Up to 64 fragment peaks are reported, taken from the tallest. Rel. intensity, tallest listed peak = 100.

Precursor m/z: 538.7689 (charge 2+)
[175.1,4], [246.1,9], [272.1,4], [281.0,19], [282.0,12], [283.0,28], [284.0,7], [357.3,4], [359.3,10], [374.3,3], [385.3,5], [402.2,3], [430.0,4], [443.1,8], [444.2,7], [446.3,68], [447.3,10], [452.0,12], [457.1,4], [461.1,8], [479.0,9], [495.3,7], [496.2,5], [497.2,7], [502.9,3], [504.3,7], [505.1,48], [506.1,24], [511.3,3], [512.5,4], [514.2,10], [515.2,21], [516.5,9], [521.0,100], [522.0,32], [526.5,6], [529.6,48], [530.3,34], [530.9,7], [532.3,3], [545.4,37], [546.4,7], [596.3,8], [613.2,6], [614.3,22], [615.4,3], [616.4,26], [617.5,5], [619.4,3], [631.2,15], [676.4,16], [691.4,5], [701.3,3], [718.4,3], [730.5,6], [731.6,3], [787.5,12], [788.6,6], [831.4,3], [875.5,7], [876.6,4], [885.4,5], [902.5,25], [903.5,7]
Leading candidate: SSDGNAVSIAR
Assignment confidence: 99%
Modifications: none; Calculated mass: 1075.5258 Da; Mass error: -2.4 ppm; Matched intensity: 45%; Bond coverage: 9 of 10; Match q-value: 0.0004; Neutral mass: 1075.523 Da; Stretches of unproven order: A10-R11
Matched peaks:
446.3	y4
529.6	prec-H2O(2+)
545.4	y5
616.4	y6
902.5	y9 or b10
614.3	b7-NH3
515.2	b6-NH3
631.2	b7
452.0	y9(2+)
787.5	y8
359.3	y3
514.2	b6-H2O
447.3	y4 M+1
246.1	y2
461.1	b5
546.4	y5 M+1
495.3	y10(2+)
730.5	y7
788.6	y8 M+1
617.5	y6 M+1
272.1	b3-H2O
731.6	y7 M+1
701.3	b8-NH3
615.4	b7-NH3 M+1
532.3	b6
718.4	b8
831.4	b9

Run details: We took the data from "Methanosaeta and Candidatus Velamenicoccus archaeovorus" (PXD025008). Recorded for this sample: run type: fraction series; organism: Methanosaeta and Candidatus Velamenicoccus archaeovorus (enrichment culture); material: cells; medium: methanogenic medium with limonene as carbon source; fraction: gel slice 01. Cleavage enzyme: trypsin. How were the spectra acquired? On LTQ Orbitrap Velos, using CID. Fragments were measured at unit resolution, so match them within 0.5 m/z.